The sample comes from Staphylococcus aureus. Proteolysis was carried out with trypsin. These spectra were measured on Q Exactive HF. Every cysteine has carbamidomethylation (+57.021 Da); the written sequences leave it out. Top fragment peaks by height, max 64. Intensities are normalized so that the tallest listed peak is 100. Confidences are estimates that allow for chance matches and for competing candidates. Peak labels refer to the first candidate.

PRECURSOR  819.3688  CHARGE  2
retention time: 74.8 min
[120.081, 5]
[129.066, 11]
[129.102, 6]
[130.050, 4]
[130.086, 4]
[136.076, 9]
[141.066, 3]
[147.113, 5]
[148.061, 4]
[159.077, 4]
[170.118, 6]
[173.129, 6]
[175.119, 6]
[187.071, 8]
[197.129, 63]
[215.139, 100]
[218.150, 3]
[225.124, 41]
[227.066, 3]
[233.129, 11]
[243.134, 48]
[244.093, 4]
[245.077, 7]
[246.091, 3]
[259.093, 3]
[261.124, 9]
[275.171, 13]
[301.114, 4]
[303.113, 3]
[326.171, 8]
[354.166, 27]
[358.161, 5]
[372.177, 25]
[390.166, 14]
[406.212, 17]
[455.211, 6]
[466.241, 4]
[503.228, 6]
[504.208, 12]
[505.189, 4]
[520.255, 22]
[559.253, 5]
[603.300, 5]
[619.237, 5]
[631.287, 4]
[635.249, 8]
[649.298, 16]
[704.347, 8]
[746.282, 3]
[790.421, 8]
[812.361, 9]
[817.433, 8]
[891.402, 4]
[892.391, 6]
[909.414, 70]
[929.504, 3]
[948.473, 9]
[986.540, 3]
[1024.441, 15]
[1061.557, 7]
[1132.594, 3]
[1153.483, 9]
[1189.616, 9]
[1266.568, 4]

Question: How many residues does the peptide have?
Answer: A total of 14 residues.

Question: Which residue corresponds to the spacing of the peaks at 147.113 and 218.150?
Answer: Gap: 71.037 | Match: alanine (A) | Residue mass: 71.037

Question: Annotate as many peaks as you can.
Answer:
| m/z | ion |
|---|---|
| 147.113 | y1 |
| 218.150 | y2 |
| 275.171 | y3 |
| 406.212 | y4 |
| 520.255 | y5 |
| 649.298 | y6 |
| 812.361 | y7 |
| 909.414 | y8 |
| 455.211 | y8^2 |
| 1024.441 | y9 |
| 1153.483 | y10 |
| 1266.568 | y11 |
| 243.134 | b2 |
| 372.177 | b3 |
| 129.102 | y1-H2O |
| 130.086 | y1-NH3 |
| 503.228 | y5-NH3 |
| 631.287 | y6-H2O |
| 891.402 | y8-H2O |
| 892.391 | y8-NH3 |
| 504.208 | y9-NH3^2 |
| 225.124 | b2-H2O |
| 354.166 | b3-H2O |
| 215.139 | a2 |
| 129.066 | int. GA |
| 227.066 | int. ED-H2O |
| 233.129 | int. PY-CO |
| 244.093 | int. EN |
| 245.077 | int. ED |
| 246.091 | int. NM |
| 261.124 | int. PY |
| 303.113 | int. NMG |
| 358.161 | int. LED |
| 390.166 | int. PYE |
| 635.249 | int. PYENM |
| 136.076 | imm(Y) |

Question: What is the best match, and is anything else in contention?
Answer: EIELEDPYENMGAK [99%]
Apparently also in the isolation window: GENFGALMITHYQR, charge 2, m/z 818.90; its peaks: y1 175.119, b2 187.071, b3 301.114, y3 466.241, y4 603.300, y5 704.347, y6 817.433, y7 948.473, y8 1061.557, y9 1132.594, y10 1189.616